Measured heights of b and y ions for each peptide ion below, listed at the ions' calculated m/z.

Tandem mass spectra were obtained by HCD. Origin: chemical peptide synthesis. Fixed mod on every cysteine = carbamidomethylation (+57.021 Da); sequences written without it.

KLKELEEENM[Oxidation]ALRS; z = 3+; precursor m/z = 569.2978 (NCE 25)
106.050|11[y1] 242.186|14[b2] 262.151|42[y2] 297.157|16[y5++] 354.179|39[y6++] 370.281|6[b3] 371.229|11[b6++] 375.235|52[y3] 418.700|9[y7++] 435.750|20[b7++]
446.272|100[y4] 483.221|9[y8++] 500.271|42[b8++] 557.293|53[b9++] 593.308|48[y5] 612.408|13[b5] 630.811|39[b10++] 666.329|19[b11++] 707.350|69[y6] 722.871|8[b12++]
732.854|25[y12++] 741.451|18[b6] 789.396|40[y13++] 836.393|19[y7] 870.493|16[b7] 965.436|12[y8] 999.536|15[b8]

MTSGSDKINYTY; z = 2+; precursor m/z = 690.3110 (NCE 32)
182.081|100[y1] 233.095|82[b2] 283.129|100[y2] 320.127|4[b3] 579.208|13[b6] 673.319|3[y5] 707.303|19[b7] 801.414|10[y6] 820.387|34[b8] 934.430|54[b9]
1060.495|15[y9] 1097.493|25[b10] 1147.527|46[y10] 1248.574|12[y11]

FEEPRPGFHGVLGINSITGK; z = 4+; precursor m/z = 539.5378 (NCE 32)
147.113|10[y1] 204.134|23[y2] 253.153|2[y5++] 277.118|27[b2] 305.182|58[y3] 310.174|2[y6++] 330.161|1[b5++] 366.510|5[b9+++] 366.716|2[y7++] 385.517|16[b10+++]
399.231|1[y12+++] 406.161|7[b3] 418.266|18[y4] 418.540|7[b11+++] 451.769|2[y9++] 456.235|2[b12+++] 467.261|2[y14+++] 475.242|11[b13+++] 480.732|2[b8++] 505.298|31[y5]
549.262|14[b9++] 550.951|1[b15+++] 577.773|100[b10++] 579.962|1[b16+++] 583.997|14[y17+++] 598.343|1[y12++] 619.341|49[y6] 627.011|8[y18+++] 627.307|45[b11++] 651.339|1[b18+++]
659.315|2[b5] 670.025|12[y19+++] 670.346|19[b19+++] 683.849|16[b12++] 712.359|81[b13++] 732.425|7[y7] 748.915|1[y15++] 768.902|13[b14++] 789.446|27[y8] 813.389|3[b7]
825.923|9[b15++] 869.439|5[b16++] 875.492|2[y17++] 902.531|16[y9] 960.457|6[b8] 1001.599|1[y10] 1058.620|4[y11] 1097.516|2[b9] 1154.538|1[b10] 1423.712|1[b13]

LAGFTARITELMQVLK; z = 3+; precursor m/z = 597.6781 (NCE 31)
147.113|8[y1] 185.128|18[b2] 242.150|6[b3] 260.197|9[y2] 359.265|4[y3] 487.324|3[y4] 530.793|2[b10++] 618.364|4[y5] 651.384|6[y11++] 701.908|19[y12++]
731.448|3[y6] 775.442|8[y13++] 803.953|100[y14++] 839.471|64[y15++] 860.491|1[y7] 961.539|1[y8] 1060.579|4[b10] 1074.623|1[y9]

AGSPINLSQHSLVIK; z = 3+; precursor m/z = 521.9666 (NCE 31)
129.066|35[b2] 147.113|45[y1] 216.098|33[b3] 260.197|34[y2] 313.151|1[b4] 348.724|13[y6++] 359.265|10[y3] 412.753|1[y7++] 426.235|1[b5] 456.269|24[y8++]
472.349|9[y4] 512.811|22[y9++] 559.381|28[y5] 569.833|100[y10++] 626.375|51[y11++] 653.362|5[b7] 674.901|72[y12++] 696.440|24[y6] 718.417|10[y13++] 740.394|1[b8]
746.928|9[y14++] 824.499|8[y7] 911.531|34[y8] 1024.615|10[y9] 1138.658|20[y10] 1205.627|1[b12] 1251.742|3[y11] 1348.795|1[y12]

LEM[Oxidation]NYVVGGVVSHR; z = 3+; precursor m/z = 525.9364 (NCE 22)
175.119|3[y1] 243.134|32[b2] 249.643|13[y4++] 299.177|6[y5++] 312.178|2[y2] 327.688|13[y6++] 356.198|36[y7++] 390.169|5[b3] 399.210|24[y3] 405.733|27[y8++]
455.267|14[y9++] 498.278|41[y4] 504.212|2[b4] 536.799|5[y10++] 593.820|22[y11++] 597.347|5[y5] 654.368|13[y6] 667.338|100[y12++] 711.390|64[y7] 731.859|46[y13++]
766.344|38[b6] 810.458|29[y8] 865.412|8[b7] 909.526|2[y9] 922.434|2[b8] 979.455|14[b9] 1078.524|6[b10]

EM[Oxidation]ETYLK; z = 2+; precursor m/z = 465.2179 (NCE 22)
147.113|59[y1] 260.197|47[y2] 277.085|8[b2] 327.179|1[y5++] 400.697|15[y6++] 406.128|2[b3] 423.260|67[y3] 507.176|1[b4] 524.308|55[y4] 653.350|100[y5]
670.239|2[b5] 783.323|2[b6] 800.386|3[y6]

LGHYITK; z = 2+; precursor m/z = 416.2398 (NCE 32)
147.113|100[y1] 171.113|25[b2] 248.160|33[y2] 308.172|41[b3] 331.187|75[y5++] 359.698|55[y6++] 471.235|32[b4] 718.388|29[y6]

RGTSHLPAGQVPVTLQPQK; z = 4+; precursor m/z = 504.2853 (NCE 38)
138.089|1[y2++] 147.113|6[y1] 158.092|1[b3++] 270.138|18[b5++] 275.171|6[y2] 307.187|1[y5++] 315.178|1[b3] 326.680|30[b6++] 335.846|1[b10+++] 372.224|87[y3]
375.206|12[b7++] 402.210|5[b4] 410.725|25[b8++] 439.236|31[b9++] 455.771|8[y8++] 500.283|6[y4] 503.265|100[b10++] 539.268|28[b5] 552.799|21[b11++] 601.325|1[b12++]
613.367|6[y5] 650.860|1[b13++] 652.353|74[b6] 714.414|28[y6] 813.483|8[y7] 820.442|1[b8] 850.478|1[y16++] 877.464|10[b9] 910.536|13[y8] 1005.522|6[b10]
1104.591|2[b11]

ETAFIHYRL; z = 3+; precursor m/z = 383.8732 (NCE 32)
132.102|1[y1] 288.203|6[y2] 294.666|74[y4++] 351.208|20[y5++] 424.742|14[y6++] 451.266|47[y3] 460.261|14[y7++] 510.785|1[y8++] 588.325|100[y4] 701.409|34[y5]
848.478|8[y6] 919.515|1[y7]

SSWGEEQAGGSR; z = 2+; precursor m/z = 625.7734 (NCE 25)
175.071|7[b2] 319.172|7[y3] 376.194|20[y4] 418.172|8[b4] 447.231|17[y5] 538.741|100[y10++] 575.290|16[y6] 704.332|26[y7] 833.375|16[y8] 890.396|75[y9]
1076.476|12[y10]